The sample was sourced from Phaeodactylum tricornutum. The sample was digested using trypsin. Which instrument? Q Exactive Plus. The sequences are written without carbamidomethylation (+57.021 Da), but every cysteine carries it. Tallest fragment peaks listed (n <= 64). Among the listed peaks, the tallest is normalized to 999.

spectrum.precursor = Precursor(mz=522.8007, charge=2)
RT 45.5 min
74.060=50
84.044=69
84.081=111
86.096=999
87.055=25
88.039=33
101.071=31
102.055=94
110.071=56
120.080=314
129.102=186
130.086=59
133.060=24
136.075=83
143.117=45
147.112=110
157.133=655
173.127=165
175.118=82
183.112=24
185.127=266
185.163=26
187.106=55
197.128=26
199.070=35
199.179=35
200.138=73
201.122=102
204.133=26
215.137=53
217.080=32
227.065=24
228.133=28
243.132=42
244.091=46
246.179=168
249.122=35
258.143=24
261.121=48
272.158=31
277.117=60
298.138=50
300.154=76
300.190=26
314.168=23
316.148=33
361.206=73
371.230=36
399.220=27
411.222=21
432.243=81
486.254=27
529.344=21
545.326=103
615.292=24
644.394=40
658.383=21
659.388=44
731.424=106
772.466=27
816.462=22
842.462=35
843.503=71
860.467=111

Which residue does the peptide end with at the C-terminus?
Lysine, i.e. K.

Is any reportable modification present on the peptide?
No reportable modification.

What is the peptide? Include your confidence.
ALESVLADVK (99%)

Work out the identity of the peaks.
y1 147.112
y2 246.179
y3 361.206
y4 432.243
y5 545.326
y6 644.394
y7 731.424
y8 860.467
b2 185.127
b3 314.168
y1-H2O 129.102
y1-NH3 130.086
y8-H2O 842.462
a2 157.133
internal SV 187.106
internal ES-H2O 199.070
internal LE-CO 215.137
internal ES 217.080
internal LE 243.132
internal ESV-H2O 298.138
internal LAD 300.154
internal SVL 300.190
internal ESV 316.148
internal SVLA 371.230
internal VLAD 399.220
Imm-E-H2O 84.044
Imm-K-NH3 84.081
Imm-L/I 86.096
Imm-D 88.039
Imm-E 102.055

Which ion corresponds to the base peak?
Peak m/z 86.096 -> Imm-L/I: the immonium ion of leucine or isoleucine.